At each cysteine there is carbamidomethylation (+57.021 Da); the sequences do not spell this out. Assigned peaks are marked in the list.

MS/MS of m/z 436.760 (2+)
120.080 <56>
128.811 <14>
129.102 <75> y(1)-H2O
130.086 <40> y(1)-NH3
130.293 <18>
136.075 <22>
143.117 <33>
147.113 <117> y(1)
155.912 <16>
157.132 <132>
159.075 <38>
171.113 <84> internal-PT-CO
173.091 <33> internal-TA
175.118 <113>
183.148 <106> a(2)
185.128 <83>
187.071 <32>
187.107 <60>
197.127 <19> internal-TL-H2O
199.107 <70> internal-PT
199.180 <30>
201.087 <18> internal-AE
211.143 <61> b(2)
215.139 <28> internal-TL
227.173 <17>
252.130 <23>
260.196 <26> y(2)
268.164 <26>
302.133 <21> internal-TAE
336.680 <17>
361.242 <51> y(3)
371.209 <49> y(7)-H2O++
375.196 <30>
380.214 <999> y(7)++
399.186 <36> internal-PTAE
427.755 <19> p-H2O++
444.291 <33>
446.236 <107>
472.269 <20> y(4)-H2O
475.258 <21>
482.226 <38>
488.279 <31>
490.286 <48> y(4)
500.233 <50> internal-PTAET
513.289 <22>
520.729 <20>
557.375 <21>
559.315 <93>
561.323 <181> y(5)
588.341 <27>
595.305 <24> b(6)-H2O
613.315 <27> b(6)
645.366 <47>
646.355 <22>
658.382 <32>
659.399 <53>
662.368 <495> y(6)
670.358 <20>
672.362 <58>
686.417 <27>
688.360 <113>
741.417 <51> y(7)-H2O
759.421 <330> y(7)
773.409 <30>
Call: LPTAETLK (confidence 99%)
Mods: none
Molecular formula: C39H69N9O13
Monoisotopic mass: 871.5015 Da
Intensity explained: 66%
From protein: Ribosomal protein S11 (mrps-11, Q23155)
Position in protein: 79-86
Protein's organism: Caenorhabditis elegans
Neutral mass: 871.505 Da

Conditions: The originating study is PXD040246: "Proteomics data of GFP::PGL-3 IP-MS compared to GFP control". Origin (species): Caenorhabditis elegans. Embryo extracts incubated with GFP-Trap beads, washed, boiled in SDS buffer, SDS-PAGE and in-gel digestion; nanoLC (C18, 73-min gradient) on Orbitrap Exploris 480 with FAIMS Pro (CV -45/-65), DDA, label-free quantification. Experimental condition: material: embryos; treatment: heat stress (26 °C); extract: GFP-Trap immunoprecipitation. Enzyme: trypsin. Recorded with HCD fragmentation (instrument: Orbitrap Exploris 480).